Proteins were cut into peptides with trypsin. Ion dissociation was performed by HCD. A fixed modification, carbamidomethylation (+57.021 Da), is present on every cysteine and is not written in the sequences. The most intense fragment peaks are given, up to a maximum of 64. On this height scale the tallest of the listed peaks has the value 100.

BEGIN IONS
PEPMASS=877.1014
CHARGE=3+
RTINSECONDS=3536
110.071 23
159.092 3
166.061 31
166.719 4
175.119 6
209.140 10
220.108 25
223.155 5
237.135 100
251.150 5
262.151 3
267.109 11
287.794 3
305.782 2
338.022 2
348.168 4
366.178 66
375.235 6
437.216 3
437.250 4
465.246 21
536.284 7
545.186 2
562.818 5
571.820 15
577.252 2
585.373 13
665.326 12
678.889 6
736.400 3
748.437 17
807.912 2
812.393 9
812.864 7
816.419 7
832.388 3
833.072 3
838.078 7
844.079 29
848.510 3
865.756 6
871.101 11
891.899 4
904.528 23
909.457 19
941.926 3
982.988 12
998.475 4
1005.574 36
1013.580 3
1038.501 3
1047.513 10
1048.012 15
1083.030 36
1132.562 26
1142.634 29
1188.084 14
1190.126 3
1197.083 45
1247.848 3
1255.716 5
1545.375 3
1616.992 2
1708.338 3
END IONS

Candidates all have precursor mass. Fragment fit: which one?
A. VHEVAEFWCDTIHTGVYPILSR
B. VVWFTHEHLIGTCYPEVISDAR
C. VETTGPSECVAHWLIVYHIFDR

VHEVAEFWCDTIHTGVYPILSR, candidate A. Tally of matched b and y ions: 28 for A, 1 for B and 2 for C.

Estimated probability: 99%
Matched peaks:
175.12	y1
262.15	y2
375.24	y3
585.37	y5
748.44	y6
904.53	y8
1005.57	y9
1142.63	y10
571.82	y10^2+
1255.72	y11
678.89	y12^2+
736.40	y13^2+
816.42	y14^2+
909.46	y15^2+
982.99	y16^2+
1047.51	y17^2+
1083.03	y18^2+
1132.56	y19^2+
1197.08	y20^2+
844.08	y21^3+
237.14	b2
366.18	b3
465.25	b4
536.28	b5
665.33	b6
812.39	b7
998.48	b8
812.86	b13^2+
891.90	b15^2+
562.82	y10-H2O^2+
1038.50	y17-H2O^2+
1188.08	y20-H2O^2+
348.17	b3-H2O
209.14	a2
437.25	a4
871.10	parent-H2O^3+
223.16	int(IH-CO)
251.15	int(IH)
267.11	int(HE)
437.22	int(HEVA)
110.07	immonium H
159.09	immonium W
1048.01	y17^2+ 13C